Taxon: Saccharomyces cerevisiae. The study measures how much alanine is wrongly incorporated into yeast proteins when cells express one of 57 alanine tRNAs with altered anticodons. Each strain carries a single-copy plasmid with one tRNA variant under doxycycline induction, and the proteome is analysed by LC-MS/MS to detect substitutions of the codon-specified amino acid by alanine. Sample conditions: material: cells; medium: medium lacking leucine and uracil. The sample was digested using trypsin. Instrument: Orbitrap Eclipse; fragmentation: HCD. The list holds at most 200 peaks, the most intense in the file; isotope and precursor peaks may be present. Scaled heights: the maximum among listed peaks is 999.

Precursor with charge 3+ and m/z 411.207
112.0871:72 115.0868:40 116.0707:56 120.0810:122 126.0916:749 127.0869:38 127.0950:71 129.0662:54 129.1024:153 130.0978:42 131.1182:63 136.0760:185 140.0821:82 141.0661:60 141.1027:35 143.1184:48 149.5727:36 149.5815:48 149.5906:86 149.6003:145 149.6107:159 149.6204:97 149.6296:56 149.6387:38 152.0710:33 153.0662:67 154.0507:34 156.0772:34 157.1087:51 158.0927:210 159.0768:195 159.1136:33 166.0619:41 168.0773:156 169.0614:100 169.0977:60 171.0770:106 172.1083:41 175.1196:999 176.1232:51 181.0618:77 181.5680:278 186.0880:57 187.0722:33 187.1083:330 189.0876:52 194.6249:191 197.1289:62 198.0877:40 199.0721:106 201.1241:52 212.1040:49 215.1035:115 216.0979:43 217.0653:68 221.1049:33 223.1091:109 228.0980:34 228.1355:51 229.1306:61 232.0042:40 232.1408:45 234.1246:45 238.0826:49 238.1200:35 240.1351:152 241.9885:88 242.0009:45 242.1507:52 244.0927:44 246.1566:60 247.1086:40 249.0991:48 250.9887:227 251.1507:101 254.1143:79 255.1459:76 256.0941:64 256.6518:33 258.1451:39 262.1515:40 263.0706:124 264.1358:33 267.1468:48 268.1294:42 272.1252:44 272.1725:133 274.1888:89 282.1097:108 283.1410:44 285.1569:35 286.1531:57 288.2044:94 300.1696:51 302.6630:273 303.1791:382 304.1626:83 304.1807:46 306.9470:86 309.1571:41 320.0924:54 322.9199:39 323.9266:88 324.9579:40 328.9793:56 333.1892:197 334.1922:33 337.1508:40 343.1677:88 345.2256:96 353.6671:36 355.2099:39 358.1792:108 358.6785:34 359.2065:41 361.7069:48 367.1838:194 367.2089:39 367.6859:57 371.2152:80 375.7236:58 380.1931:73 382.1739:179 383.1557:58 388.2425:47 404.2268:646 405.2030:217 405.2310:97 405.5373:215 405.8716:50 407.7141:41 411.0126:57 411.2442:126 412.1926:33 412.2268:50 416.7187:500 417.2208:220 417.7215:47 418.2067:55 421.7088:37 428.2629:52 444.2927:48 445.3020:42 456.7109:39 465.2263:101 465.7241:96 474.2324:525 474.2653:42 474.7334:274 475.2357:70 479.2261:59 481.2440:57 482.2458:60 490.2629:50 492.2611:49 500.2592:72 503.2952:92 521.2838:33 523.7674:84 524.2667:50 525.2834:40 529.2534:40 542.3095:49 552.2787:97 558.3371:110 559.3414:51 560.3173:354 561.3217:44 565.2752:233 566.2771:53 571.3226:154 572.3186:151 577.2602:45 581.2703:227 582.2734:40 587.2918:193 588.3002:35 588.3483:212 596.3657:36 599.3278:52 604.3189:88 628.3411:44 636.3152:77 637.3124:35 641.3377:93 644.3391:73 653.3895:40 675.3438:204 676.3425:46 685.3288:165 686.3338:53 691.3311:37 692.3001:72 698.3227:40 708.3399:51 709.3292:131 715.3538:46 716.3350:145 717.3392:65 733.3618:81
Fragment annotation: 112.0871: imm(R-NH3), 157.1087: y(1)-H2O, 158.0927: a(2), 168.0773: b(2)-H2O, 169.0614: b(2)-NH3, 175.1196: y(1), 176.1232: y(1) isotope, 186.0880: b(2), 194.6249: y(3)^2+, 267.1468: b(3)-H2O, 268.1294: b(3)-NH3, 272.1252: internal GVD, 285.1569: b(3), 302.6630: y(5)^2+, 358.1792: y(6)-H2O^2+, 358.6785: y(6)-H2O^2+ isotope, 367.1838: y(6)^2+, 367.6859: y(6)^2+ isotope, 371.2152: y(3)-NH3, 382.1739: b(4)-H2O, 383.1557: b(4)-NH3, 388.2425: y(3), 405.2030: p-H2O^3+, 405.5373: p-H2O^3+ isotope, 405.8716: p-H2O^3+ 2nd isotope, 407.7141: y(7)-H2O^2+, 416.7187: y(7)^2+, 417.2208: y(7)^2+ isotope, 417.7215: y(7)^2+ 2nd isotope, 465.2263: y(8)-H2O^2+, 465.7241: y(8)-H2O^2+ isotope, 474.2324: y(8)^2+, 474.7334: y(8)^2+ isotope, 475.2357: y(8)^2+ 2nd isotope, 481.2440: b(5)-H2O, 500.2592: y(4)-NH3, 523.7674: y(9)^2+, 524.2667: y(9)^2+ isotope, 529.2534: b(10)^2+, 552.2787: y(10)^2+, 587.2918: y(5)-NH3, 588.3002: y(5)-NH3 isotope, 604.3189: y(5), 715.3538: y(6)-H2O, 716.3350: y(6)-NH3, 717.3392: y(6)-NH3 isotope, 733.3618: y(6)
Suggested sequence: QGVDVESEGRR
Assignment confidence: 0.99
Chemical formula: C48H82N18O20 | Theoretical neutral mass: 1230.5953 Da | Matched intensity: 33% | Backbone bonds with an ion: 8 of 10 | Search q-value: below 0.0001 | Protein's organism: Saccharomyces cerevisiae
Likely interfering peptide: DAGSM(+15.99)LGR, charge 2, m/z 411.69; its peaks: 187.0722: b(2), 232.1408: y(2), 244.0927: b(3), 345.2256: y(3), 492.2611: y(4), 636.3152: y(6)